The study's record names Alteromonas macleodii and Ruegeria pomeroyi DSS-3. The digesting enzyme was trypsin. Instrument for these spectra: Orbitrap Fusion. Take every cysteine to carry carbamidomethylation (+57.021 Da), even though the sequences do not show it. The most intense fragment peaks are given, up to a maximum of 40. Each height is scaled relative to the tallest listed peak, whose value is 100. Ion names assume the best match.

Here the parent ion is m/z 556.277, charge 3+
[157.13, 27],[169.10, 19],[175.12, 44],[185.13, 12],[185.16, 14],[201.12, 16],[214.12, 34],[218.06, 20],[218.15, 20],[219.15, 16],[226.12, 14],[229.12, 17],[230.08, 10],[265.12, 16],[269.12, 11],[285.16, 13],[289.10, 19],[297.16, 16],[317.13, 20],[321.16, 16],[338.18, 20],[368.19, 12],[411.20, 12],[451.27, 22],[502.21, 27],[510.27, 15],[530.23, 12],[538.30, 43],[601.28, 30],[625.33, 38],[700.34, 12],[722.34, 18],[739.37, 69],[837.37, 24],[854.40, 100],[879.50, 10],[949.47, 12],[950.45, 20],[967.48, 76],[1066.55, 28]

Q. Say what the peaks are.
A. {"175.12": "y1", "338.18": "y2", "451.27": "y3", "538.30": "y4", "625.33": "y5", "739.37": "y6", "854.40": "y7", "967.48": "y8", "1066.55": "y9", "214.12": "b3", "285.16": "b4", "502.21": "b6", "601.28": "b7", "321.16": "y2-NH3", "722.34": "y6-NH3", "837.37": "y7-NH3", "949.47": "y8-H2O", "201.12": "internal SL", "218.06": "internal GC", "229.12": "internal ID", "230.08": "internal DN", "289.10": "internal AGC", "317.13": "internal GCV"}

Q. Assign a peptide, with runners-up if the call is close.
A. AAAAGCVVIDNSSLYR
Est. probability: 0.99

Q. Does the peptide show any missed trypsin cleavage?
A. Count: 0.

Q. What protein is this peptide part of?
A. Aspartate-semialdehyde dehydrogenase (asd, Q5LM52, Ruegeria pomeroyi), residues 84 to 99.

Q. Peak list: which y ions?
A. y1, y2, y3, y4, y5, y6, y7, y8 and y9.

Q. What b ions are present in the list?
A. b3, b4, b6 and b7.